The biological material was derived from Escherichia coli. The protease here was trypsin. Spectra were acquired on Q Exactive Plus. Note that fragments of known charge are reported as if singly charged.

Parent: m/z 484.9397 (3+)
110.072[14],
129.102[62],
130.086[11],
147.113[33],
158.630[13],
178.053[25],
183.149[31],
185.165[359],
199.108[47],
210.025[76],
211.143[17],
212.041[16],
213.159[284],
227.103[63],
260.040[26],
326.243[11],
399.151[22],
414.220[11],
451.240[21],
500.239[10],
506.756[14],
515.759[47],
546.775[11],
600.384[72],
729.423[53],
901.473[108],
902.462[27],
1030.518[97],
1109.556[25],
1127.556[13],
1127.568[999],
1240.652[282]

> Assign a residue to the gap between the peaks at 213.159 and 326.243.
The step is 113.084; leucine or isoleucine (L/I) has residue mass 113.084 and matches it.

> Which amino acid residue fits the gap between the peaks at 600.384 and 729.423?
The residue mass of glutamate (E) is 129.043, which matches the gap of 129.039.

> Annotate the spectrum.
m/z 129.102: y1-18
m/z 130.086: y1-17
m/z 147.113: y1
m/z 183.149: LP-28 internal
m/z 185.165: a2
m/z 199.108: PE-28 internal
m/z 211.143: LP internal
m/z 213.159: b2
m/z 227.103: PE internal
m/z 326.243: b3
m/z 399.151: PEGD internal
m/z 414.220: y7-17^2
m/z 451.240: y8^2
m/z 506.756: y9-18^2
m/z 515.759: y9^2
m/z 600.384: y5
m/z 729.423: y6
m/z 901.473: y8
m/z 1030.518: y9
m/z 1109.556: y10-18
m/z 1127.568: y10
m/z 1240.652: y11

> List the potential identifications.
IVLPEGDEPRTVK 0.99

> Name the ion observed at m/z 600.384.
At m/z 600.384: y5, corresponding to the last 5 residues (PRTVK), charge 1+.

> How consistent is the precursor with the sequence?
The calculated m/z is 484.9401, so the error is -0.8 ppm.

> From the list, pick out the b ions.
b2 and b3.